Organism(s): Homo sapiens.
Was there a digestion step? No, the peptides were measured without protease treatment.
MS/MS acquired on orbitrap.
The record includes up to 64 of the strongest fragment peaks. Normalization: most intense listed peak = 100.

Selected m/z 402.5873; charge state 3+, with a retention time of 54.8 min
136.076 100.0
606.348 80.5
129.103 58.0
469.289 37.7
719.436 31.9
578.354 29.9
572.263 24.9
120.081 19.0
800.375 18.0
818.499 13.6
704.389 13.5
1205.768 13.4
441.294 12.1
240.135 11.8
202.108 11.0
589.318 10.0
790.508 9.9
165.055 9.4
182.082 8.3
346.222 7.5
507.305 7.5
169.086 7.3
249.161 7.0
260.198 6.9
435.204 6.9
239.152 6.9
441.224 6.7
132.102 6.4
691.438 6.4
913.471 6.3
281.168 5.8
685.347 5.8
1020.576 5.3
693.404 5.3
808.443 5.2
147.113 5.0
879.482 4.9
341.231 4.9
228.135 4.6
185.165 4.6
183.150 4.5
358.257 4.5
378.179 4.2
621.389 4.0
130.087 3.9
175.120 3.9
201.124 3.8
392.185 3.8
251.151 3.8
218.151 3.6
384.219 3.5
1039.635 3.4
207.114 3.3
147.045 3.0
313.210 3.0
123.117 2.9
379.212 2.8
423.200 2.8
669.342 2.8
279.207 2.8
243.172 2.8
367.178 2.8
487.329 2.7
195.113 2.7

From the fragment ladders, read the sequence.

The uncharged mass of the precursor at m/z 402.5873 (3+) is 1204.740 Da.

y ions, from the C-terminus, starting at water plus a proton (19.018):
y1 132.102: +113.084 = L/I
y2 260.198: +128.096 = K
y4 487.329: +227.131 = a mass that would fit A + R, or L/I + N, or Q + V
Subtract the last y ion from the whole peptide (MH+): 718.42 = a stretch that the mass alone does not identify

b ions in order from the N-terminus, measured from a proton (1.007):
b ion 341.231: +340.224 = a stretch that the mass alone does not identify
b ion 469.289: +128.058 = Q
b ion 606.348: +137.059 = H
b ion 719.436: +113.088 = L/I
b ion 818.499: +99.063 = V
From the last b ion to the whole peptide (MH+ - H2O): 369.24 = a stretch that the mass alone does not identify

Across the two ladders, b 818.499 to the complement of y 260.198: 128.06 = Q

Sequence with mass gaps: [gap 340.224]QHLVQKL. Any L could be I.

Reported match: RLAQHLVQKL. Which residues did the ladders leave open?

The gap of 340.224 is RLA, calculated 340.222.
Total: 1204.740 Da calculated, 1204.740 Da from the precursor.

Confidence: 0.99
Ion assignments: y1 = 132.102 | y2-NH3 = 243.172 | y2 = 260.198 | b3 = 341.231 | int QHL = 379.212 | a4 = 441.294 | b4 = 469.289 | y4 = 487.329 | a5 = 578.354 | b5-NH3 = 589.318 | b5 = 606.348 | a6 = 691.438 | b6 = 719.436 | a7 = 790.508 | b7 = 818.499